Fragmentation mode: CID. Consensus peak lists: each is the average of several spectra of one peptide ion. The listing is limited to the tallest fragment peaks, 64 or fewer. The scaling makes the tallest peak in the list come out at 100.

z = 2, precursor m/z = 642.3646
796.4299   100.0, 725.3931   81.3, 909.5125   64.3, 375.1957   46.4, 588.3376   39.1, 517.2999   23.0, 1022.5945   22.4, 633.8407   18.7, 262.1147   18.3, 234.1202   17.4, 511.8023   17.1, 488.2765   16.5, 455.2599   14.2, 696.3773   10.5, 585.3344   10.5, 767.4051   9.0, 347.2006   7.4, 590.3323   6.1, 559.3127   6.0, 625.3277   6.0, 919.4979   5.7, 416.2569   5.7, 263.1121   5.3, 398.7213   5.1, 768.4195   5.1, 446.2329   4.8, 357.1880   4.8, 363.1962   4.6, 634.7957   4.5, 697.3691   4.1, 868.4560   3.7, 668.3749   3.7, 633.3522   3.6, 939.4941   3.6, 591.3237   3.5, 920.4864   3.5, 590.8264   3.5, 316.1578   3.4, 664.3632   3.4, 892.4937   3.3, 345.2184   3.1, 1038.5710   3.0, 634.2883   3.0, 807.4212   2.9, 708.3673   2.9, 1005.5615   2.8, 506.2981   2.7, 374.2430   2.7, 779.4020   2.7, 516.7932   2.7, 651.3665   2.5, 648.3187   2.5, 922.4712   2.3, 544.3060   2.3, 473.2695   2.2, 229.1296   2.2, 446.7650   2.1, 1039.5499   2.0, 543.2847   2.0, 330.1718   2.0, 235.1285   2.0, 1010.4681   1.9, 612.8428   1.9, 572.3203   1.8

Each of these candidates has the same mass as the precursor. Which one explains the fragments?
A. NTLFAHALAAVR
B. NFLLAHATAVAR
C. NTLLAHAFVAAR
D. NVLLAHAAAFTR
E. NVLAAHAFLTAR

Option B, NFLLAHATAVAR. The number of matched b and y ions is 5 for A, 22 for B, 4 for C, 1 for D and 3 for E.

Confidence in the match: 99%
Interpreted peaks:
- 345.2184: y3+
- 416.2569: y4+
- 517.2999: y5+
- 588.3376: y6+
- 725.3931: y7+
- 363.1962: y7++
- 796.4299: y8+
- 398.7213: y8++
- 909.5125: y9+
- 455.2599: y9++
- 1022.5945: y10+
- 511.8023: y10++
- 585.3344: y11++
- 262.1147: b2+
- 375.1957: b3+
- 488.2765: b4+
- 559.3127: b5+
- 696.3773: b6+
- 767.4051: b7+
- 868.4560: b8+
- 939.4941: b9+
- 1038.5710: b10+
- 229.1296: y2-NH3+
- 708.3673: y7-NH3+
- 779.4020: y8-NH3+
- 892.4937: y9-NH3+
- 1005.5615: y10-NH3+
- 357.1880: b3-H2O+
- 922.4712: b9-NH3+
- 234.1202: a2+
- 347.2006: a3+
- 668.3749: a6+
- 633.3522: prec-H2O++
- 633.8407: prec-NH3++
- 374.2430: int FLL
- 697.3691: b6+ isotope
- 768.4195: b7+ isotope